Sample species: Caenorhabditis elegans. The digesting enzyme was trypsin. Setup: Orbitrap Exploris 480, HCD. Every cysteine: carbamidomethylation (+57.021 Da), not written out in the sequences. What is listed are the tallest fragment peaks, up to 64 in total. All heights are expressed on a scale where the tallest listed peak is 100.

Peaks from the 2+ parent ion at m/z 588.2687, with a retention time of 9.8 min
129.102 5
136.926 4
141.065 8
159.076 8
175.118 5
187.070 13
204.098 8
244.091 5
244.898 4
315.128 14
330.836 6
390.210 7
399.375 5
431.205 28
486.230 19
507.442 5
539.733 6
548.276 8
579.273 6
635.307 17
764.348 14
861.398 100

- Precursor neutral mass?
  Computed: 1174.523 Da. Method: (m/z − 1.00728) × 2.

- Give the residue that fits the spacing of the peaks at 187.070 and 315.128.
  A gap of 128.058 fits glutamine (Q), residue mass 128.059.

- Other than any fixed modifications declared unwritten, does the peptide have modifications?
  No.

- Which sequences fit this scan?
  ADQPESSASGAR [99%]

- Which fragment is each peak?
  159.076  a2+
175.118  y1+
187.070  b2+
244.091  int. DQ
315.128  b3+
390.210  y4+
431.205  y9++
486.230  y10-H2O++
548.276  y6+
635.307  y7+
764.348  y8+
861.398  y9+